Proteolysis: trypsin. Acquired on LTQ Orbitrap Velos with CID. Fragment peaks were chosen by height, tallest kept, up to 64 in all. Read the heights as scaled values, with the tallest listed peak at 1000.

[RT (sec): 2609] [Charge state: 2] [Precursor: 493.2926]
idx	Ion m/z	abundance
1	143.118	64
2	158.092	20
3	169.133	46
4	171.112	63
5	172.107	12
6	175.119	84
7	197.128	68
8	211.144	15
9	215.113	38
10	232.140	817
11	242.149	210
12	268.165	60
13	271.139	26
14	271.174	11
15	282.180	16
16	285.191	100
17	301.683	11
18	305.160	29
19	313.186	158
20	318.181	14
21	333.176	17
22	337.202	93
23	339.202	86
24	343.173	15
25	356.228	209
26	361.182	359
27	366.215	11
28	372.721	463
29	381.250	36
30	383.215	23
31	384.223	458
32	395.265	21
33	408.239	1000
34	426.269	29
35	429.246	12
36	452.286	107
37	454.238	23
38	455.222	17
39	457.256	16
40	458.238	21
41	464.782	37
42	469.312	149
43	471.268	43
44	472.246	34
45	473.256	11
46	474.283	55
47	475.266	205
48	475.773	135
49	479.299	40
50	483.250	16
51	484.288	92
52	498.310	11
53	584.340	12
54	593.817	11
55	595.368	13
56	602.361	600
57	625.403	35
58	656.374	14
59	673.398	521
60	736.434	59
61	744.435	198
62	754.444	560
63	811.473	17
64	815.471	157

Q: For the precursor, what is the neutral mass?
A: The expression (m/z − 1.00728) × 2 evaluates to 984.571 Da.

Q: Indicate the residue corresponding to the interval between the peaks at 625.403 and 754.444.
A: Gap 129.041: glutamine (Q) with deamidation, residue mass 129.043.

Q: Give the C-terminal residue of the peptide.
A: Residue: arginine (R).

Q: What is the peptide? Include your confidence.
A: {"GLAAAIKQ[+0.9840]GR": "almost certain, 99%"}

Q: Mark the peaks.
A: 175.119 [y1], 232.140 [y2], 361.182 [y3], 602.361 [y5], 301.683 [y5^2+], 673.398 [y6], 337.202 [y6^2+], 744.435 [y7], 372.721 [y7^2+], 815.471 [y8], 408.239 [y8^2+], 464.782 [y9^2+], 171.112 [b2], 242.149 [b3], 313.186 [b4], 384.223 [b5], 625.403 [b7], 754.444 [b8], 811.473 [b9], 158.092 [y1-NH3], 215.113 [y2-NH3], 343.173 [y3-H2O], 471.268 [y4-H2O], 472.246 [y4-NH3], 656.374 [y6-NH3], 366.215 [b5-H2O], 479.299 [b6-H2O], 736.434 [b8-H2O], 143.118 [a2], 285.191 [a4], 356.228 [a5], 484.288 [prec-H2O^2+]

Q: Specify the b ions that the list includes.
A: b2, b3, b4, b5, b7, b8 and b9.